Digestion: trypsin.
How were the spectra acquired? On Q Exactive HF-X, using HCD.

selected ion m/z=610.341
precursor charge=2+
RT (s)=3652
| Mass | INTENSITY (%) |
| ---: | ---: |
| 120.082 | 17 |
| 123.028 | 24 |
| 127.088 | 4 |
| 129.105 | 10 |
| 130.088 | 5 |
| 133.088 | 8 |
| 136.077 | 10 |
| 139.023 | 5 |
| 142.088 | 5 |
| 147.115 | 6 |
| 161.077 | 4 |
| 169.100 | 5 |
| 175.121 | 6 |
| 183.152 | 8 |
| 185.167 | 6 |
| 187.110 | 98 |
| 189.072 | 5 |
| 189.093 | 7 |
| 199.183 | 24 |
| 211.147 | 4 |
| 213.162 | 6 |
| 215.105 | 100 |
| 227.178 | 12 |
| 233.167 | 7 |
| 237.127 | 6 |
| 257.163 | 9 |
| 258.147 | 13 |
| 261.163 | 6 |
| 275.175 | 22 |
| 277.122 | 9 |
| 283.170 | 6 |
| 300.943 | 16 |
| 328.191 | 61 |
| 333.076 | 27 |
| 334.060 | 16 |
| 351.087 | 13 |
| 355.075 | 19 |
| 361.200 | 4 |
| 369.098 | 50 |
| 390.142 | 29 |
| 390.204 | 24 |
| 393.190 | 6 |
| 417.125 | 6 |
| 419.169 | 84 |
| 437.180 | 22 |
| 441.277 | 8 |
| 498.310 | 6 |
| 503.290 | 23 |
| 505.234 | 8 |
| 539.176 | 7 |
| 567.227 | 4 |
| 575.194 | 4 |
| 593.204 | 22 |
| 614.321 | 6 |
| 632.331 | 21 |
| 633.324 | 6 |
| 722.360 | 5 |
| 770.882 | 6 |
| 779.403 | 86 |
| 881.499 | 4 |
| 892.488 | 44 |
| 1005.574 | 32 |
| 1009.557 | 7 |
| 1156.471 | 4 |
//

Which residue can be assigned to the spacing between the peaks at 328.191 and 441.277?
The spacing of 113.086 matches leucine or isoleucine (L/I), whose residue mass is 113.084.

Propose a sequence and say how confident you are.
DVLLFELDQK
P(correct): 99%

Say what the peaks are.
147.12 [y1], 275.18 [y2], 390.20 [y3], 503.29 [y4], 632.33 [y5], 779.40 [y6], 892.49 [y7], 1005.57 [y8], 215.11 [b2], 328.19 [b3], 441.28 [b4], 129.11 [y1-H2O], 130.09 [y1-NH3], 257.16 [y2-H2O], 258.15 [y2-NH3], 614.32 [y5-H2O], 187.11 [a2], 185.17 [VL-CO internal], 199.18 [LL-CO internal], 213.16 [VL internal], 227.18 [LL internal], 233.17 [LF-CO internal], 261.16 [LF internal], 277.12 [FE internal], 505.23 [FELD internal], 120.08 [imm(F)]

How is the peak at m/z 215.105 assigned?
That's b2 at m/z 215.105, in other words the first 2 residues (DV), charge 1+.

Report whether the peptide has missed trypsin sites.
None.